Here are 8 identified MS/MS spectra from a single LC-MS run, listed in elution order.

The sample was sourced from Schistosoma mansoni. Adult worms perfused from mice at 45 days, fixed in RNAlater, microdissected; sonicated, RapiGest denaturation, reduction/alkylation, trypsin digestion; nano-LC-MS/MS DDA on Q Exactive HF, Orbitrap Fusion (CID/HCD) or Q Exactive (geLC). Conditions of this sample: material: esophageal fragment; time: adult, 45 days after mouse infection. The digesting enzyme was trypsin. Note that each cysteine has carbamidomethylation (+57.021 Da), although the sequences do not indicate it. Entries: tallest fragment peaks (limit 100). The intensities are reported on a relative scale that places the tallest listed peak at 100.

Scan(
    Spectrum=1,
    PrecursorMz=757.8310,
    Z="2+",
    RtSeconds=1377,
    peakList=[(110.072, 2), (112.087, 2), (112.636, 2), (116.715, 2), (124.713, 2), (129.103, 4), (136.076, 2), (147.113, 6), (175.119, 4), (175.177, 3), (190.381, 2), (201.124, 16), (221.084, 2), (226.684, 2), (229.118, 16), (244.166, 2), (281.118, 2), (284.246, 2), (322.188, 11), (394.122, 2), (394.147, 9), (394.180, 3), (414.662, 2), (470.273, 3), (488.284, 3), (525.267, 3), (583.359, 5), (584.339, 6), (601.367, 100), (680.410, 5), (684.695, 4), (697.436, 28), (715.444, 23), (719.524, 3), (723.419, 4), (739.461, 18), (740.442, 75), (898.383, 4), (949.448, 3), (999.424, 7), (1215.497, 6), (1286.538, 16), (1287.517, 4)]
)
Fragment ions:
m/z 129.103: y1-H2O
m/z 136.076: Imm-Y
m/z 147.113: y1
m/z 201.124: a2
m/z 229.118: b2
m/z 525.267: y4
m/z 898.383: y7
m/z 999.424: y8
m/z 1215.497: y10
m/z 1286.538: y11
Best candidate: VEASETDEESYQK (confidence 0.99)

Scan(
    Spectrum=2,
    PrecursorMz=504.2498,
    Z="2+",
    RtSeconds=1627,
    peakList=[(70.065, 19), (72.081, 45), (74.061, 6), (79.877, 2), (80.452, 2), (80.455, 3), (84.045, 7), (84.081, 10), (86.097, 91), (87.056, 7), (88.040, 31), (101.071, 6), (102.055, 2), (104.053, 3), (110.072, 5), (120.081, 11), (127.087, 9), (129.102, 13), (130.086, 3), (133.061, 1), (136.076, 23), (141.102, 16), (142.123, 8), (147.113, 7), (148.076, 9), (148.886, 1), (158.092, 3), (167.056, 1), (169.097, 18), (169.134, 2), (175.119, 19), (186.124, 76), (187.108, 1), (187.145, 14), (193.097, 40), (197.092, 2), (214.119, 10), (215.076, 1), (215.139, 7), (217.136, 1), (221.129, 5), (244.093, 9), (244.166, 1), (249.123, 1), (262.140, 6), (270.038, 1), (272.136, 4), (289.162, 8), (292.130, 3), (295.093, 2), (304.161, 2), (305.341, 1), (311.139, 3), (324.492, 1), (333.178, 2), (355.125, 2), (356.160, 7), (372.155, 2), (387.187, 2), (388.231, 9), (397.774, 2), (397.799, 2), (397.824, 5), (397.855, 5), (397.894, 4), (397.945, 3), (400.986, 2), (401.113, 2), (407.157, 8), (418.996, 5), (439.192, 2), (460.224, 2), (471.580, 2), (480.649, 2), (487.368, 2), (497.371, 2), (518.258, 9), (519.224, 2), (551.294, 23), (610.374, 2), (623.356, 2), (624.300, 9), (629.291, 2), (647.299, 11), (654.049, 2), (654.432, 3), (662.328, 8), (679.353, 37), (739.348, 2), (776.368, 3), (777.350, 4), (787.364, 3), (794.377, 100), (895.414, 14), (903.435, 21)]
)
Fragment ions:
m/z 72.081: Imm-V
m/z 84.045: Imm-Q-NH3
m/z 87.056: a1
m/z 88.040: Imm-D
m/z 101.071: Imm-Q
m/z 136.076: Imm-Y
m/z 158.092: y1-NH3
m/z 175.119: y1
m/z 186.124: a2
m/z 197.092: b2-NH3
m/z 214.119: b2
m/z 244.093: int DQ
m/z 272.136: y2-NH3
m/z 289.162: y2
m/z 292.130: int QY
m/z 311.139: b3-H2O
m/z 388.231: y3
m/z 407.157: int DQY
m/z 439.192: b4-H2O
m/z 551.294: y4
m/z 662.328: y5-NH3
m/z 679.353: y5
m/z 776.368: y6-H2O
m/z 777.350: y6-NH3
m/z 794.377: y6
Best candidate: NVDQYVNR (confidence 0.99)

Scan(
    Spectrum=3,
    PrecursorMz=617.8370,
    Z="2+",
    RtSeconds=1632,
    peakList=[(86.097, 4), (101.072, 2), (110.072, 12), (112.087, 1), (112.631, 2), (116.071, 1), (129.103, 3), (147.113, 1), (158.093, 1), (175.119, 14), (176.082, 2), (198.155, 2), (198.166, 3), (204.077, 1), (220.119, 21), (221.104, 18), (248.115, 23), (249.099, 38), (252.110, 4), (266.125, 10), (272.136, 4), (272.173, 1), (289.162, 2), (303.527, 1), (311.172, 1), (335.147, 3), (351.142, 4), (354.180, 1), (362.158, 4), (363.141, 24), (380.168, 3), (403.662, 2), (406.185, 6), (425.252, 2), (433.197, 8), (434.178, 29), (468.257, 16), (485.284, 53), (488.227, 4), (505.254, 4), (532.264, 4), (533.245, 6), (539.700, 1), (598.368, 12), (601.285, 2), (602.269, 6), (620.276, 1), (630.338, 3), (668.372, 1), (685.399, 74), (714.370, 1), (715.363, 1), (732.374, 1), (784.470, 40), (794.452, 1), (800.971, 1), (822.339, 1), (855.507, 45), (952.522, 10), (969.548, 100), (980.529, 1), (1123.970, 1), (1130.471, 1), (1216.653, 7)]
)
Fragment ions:
m/z 86.097: Imm-L/I
m/z 101.072: a1
m/z 110.072: Imm-H
m/z 112.087: Imm-R-NH3
m/z 158.093: y1-NH3
m/z 175.119: y1
m/z 248.115: b2-H2O
m/z 249.099: b2-NH3
m/z 252.110: int HN
m/z 266.125: b2
m/z 272.136: y2-NH3
m/z 289.162: y2
m/z 311.172: int PVN
m/z 362.158: b3-H2O
m/z 363.141: b3-NH3
m/z 380.168: b3
m/z 433.197: b4-H2O
m/z 434.178: b4-NH3
m/z 468.257: y4-NH3
m/z 485.284: y4
m/z 532.264: b5-H2O
m/z 533.245: b5-NH3
m/z 598.368: y5
m/z 620.276: b6-NH3
m/z 668.372: y6-NH3
m/z 685.399: y6
m/z 732.374: b7-H2O
m/z 784.470: y7
m/z 855.507: y8
m/z 952.522: y9-NH3
m/z 969.548: y9
Best candidate: QHNAVSIPVNR (confidence 0.99)

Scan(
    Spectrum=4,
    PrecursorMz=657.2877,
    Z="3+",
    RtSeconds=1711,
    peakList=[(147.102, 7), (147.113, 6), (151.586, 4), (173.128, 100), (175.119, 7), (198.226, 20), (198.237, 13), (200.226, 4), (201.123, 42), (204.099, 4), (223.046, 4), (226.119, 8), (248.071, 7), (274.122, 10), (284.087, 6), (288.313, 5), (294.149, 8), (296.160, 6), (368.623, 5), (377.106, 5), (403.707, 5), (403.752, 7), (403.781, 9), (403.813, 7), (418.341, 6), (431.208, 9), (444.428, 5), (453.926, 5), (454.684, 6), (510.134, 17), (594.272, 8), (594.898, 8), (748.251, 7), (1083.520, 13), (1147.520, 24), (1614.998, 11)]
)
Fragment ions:
m/z 147.113: y1
m/z 173.128: a2
m/z 201.123: b2
m/z 226.119: int PQ
m/z 248.071: int CS
m/z 274.122: int LC
m/z 294.149: y2
m/z 431.208: y3
m/z 510.134: int CSM[Oxidation]D
m/z 594.272: y4
m/z 1083.520: y9-CH4SO
m/z 1147.520: y9
Best candidate: TVLCSM[Oxidation]DPQQAEYHM[Oxidation]K (confidence 0.90)

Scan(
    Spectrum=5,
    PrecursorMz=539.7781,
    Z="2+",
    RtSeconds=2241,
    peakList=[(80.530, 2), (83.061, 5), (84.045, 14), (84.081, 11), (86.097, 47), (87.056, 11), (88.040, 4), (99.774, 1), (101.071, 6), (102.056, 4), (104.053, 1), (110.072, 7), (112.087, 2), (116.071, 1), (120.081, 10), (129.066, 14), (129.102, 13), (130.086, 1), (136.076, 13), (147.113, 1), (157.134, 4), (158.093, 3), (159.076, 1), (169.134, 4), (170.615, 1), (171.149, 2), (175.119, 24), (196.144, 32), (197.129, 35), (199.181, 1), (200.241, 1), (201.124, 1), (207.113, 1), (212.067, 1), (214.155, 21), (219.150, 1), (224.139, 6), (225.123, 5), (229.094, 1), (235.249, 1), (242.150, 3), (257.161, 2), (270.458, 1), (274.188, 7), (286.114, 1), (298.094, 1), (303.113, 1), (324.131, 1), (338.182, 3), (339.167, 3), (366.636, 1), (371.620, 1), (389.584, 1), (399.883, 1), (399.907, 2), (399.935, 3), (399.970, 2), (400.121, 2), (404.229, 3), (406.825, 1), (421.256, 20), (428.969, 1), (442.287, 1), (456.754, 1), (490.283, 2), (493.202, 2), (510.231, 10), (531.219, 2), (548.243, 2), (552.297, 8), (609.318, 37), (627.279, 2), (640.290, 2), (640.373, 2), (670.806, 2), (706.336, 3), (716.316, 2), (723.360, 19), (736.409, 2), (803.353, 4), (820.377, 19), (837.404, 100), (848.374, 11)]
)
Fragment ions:
m/z 84.045: Imm-Q-NH3
m/z 86.097: Imm-L/I
m/z 87.056: Imm-N
m/z 101.071: a1
m/z 104.053: Imm-M
m/z 112.087: Imm-R-NH3
m/z 120.081: Imm-F
m/z 158.093: y1-NH3
m/z 175.119: y1
m/z 214.155: a2
m/z 224.139: b2-H2O
m/z 225.123: b2-NH3
m/z 229.094: int NN
m/z 242.150: b2
m/z 257.161: y2-NH3
m/z 274.188: y2
m/z 286.114: int NNG
m/z 303.113: int NGM
m/z 338.182: b3-H2O
m/z 339.167: b3-NH3
m/z 404.229: y3-NH3
m/z 421.256: y3
m/z 510.231: b5-NH3
m/z 552.297: y4
m/z 609.318: y5
m/z 640.290: b6-H2O
m/z 706.336: y6-NH3
m/z 723.360: y6
m/z 820.377: y7-NH3
m/z 837.404: y7
Best candidate: QINNGMFVR (confidence 0.99)

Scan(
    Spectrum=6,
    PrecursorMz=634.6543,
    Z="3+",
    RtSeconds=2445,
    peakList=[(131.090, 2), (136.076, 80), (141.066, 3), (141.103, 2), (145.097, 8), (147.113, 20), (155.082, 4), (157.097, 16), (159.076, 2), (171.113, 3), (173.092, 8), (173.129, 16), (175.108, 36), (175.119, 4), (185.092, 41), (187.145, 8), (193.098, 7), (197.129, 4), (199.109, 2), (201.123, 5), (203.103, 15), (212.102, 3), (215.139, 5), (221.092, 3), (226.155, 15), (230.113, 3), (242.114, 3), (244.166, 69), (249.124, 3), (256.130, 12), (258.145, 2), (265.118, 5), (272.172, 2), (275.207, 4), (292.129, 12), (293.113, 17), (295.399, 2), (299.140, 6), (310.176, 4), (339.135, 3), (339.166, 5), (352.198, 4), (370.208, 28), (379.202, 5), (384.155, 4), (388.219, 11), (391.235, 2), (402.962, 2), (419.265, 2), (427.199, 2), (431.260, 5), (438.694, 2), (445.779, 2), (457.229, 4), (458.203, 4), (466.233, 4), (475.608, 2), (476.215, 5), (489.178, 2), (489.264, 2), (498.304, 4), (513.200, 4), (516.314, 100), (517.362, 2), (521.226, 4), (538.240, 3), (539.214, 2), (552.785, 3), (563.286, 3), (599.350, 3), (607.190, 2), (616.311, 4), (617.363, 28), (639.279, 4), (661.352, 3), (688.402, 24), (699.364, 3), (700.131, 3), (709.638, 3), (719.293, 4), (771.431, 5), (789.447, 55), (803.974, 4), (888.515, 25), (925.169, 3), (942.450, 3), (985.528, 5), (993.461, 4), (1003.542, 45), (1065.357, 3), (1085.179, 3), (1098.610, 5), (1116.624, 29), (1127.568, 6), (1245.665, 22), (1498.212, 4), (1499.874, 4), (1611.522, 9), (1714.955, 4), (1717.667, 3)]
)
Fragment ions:
m/z 136.076: Imm-Y
m/z 145.097: int TA-CO
m/z 147.113: y1
m/z 155.082: int PG
m/z 171.113: int TP-CO
m/z 173.092: int TA
m/z 173.129: int VT-CO
m/z 175.108: a2
m/z 185.092: b2-H2O
m/z 193.098: int GY-CO
m/z 199.109: int TP
m/z 201.123: int VT
m/z 203.103: b2
m/z 212.102: int TAG-H2O
m/z 221.092: int GY
m/z 230.113: int TAG
m/z 242.114: int PGS
m/z 256.130: b3-H2O
m/z 265.118: int YE-CO
m/z 275.207: y2
m/z 292.129: int AGY
m/z 293.113: int YE
m/z 370.208: int PGSK
m/z 384.155: int GYY
m/z 419.265: y4
m/z 457.229: int ELDV
m/z 476.215: b5-H2O
m/z 498.304: y5-H2O
m/z 513.200: int GYYE
m/z 516.314: y5
m/z 521.226: int YELD
m/z 599.350: y6-H2O
m/z 617.363: y6
m/z 639.279: b6-H2O
m/z 688.402: y7
m/z 771.431: y8-H2O
m/z 789.447: y8
m/z 888.515: y9
m/z 985.528: y10-H2O
m/z 1003.542: y10
m/z 1098.610: y11-H2O
m/z 1116.624: y11
m/z 1245.665: y12
Best candidate: TTAGYYELDVTATPGSKK (confidence 0.99)

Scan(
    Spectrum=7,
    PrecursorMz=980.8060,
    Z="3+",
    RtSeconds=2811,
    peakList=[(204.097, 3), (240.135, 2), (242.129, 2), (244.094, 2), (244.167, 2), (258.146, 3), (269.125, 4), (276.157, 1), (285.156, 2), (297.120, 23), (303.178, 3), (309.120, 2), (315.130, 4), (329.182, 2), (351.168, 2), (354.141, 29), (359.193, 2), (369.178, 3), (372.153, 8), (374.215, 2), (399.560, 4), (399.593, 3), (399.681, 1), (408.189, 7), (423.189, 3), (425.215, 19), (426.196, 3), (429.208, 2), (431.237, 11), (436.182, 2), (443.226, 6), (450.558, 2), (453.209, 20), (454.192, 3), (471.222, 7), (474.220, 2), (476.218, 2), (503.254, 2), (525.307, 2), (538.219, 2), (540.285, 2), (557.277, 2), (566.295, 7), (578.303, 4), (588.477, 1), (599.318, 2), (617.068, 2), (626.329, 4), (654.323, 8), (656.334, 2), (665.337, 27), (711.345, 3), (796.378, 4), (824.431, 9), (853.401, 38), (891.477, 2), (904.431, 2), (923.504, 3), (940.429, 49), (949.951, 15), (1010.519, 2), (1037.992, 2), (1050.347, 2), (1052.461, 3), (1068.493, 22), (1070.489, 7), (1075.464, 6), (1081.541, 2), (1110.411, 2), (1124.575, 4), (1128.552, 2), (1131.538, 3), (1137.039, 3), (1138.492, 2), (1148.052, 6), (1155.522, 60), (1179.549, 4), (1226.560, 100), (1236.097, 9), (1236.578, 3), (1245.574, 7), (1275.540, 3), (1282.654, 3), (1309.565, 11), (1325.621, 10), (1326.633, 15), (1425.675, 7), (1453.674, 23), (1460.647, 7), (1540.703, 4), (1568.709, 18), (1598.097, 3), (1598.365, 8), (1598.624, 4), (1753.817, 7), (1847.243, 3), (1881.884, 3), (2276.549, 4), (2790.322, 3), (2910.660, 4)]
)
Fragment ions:
m/z 240.135: int VAS-H2O
m/z 244.094: int DQ
m/z 258.146: int VAS
m/z 285.156: int QGV
m/z 297.120: b3-H2O
m/z 303.178: y2
m/z 315.130: b3
m/z 329.182: int SLQ
m/z 354.141: b4-H2O
m/z 372.153: b4
m/z 374.215: y3
m/z 429.208: int GKDQ
m/z 431.237: y4
m/z 443.226: a5
m/z 453.209: b5-H2O
m/z 454.192: b5-NH3
m/z 471.222: b5
m/z 476.218: int SLQM[Oxidation]
m/z 566.295: b6-H2O
m/z 578.303: y5
m/z 665.337: y6
m/z 796.378: y7
m/z 853.401: y8
m/z 904.431: y18-NH3²⁺
m/z 940.429: y9
m/z 1068.493: y10
m/z 1070.489: y21-NH3²⁺
m/z 1138.492: y11-NH3
m/z 1155.522: y11
m/z 1226.560: y12
m/z 1325.621: y13
m/z 1326.633: y13 M+1
m/z 1453.674: y14
m/z 1568.709: y15
m/z 1753.817: y17
m/z 1881.884: y19
Best candidate: EGQGVISLQM[Oxidation]GAGKDQVASQSGMSFGAQR (confidence 0.99)

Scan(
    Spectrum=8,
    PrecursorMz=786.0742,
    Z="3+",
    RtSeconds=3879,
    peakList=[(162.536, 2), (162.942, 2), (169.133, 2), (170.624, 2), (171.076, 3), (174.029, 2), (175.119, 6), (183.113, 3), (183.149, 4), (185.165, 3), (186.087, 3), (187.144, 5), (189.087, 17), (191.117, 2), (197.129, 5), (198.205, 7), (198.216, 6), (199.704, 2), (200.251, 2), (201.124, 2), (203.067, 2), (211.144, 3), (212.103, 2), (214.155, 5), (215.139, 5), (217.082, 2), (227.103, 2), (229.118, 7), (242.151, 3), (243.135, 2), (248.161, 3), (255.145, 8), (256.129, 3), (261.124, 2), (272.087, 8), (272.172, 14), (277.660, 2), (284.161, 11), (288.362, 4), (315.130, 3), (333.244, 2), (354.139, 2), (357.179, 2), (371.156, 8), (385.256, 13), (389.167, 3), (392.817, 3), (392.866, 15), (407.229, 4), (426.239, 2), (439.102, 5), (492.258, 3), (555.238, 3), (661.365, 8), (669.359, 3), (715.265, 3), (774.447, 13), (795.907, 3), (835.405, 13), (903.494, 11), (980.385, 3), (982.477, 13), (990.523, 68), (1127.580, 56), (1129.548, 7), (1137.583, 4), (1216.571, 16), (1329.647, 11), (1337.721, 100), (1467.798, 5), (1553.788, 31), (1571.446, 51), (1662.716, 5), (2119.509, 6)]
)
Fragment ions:
m/z 171.076: b2-H2O
m/z 175.119: y1
m/z 183.113: int LS-H2O
m/z 183.149: int PI-CO
m/z 187.144: int TI-CO
m/z 189.087: b2
m/z 197.129: int TI-H2O
m/z 201.124: int LS
m/z 203.067: int DS
m/z 211.144: int PI
m/z 215.139: int TI
m/z 217.082: int SE
m/z 227.103: int EP
m/z 229.118: int ID
m/z 243.135: int EI
m/z 255.145: y2-NH3
m/z 272.172: y2
m/z 284.161: b3-H2O
m/z 354.139: int HSE
m/z 385.256: y3
m/z 389.167: int DSSV
m/z 661.365: y5
m/z 669.359: y11²⁺
m/z 774.447: y6
m/z 903.494: y7
m/z 990.523: y8
m/z 1127.580: y9
m/z 1337.721: y11
m/z 1553.788: y13
Best candidate: STIDSSVLSEPIHSEIFEIPR (confidence 0.99)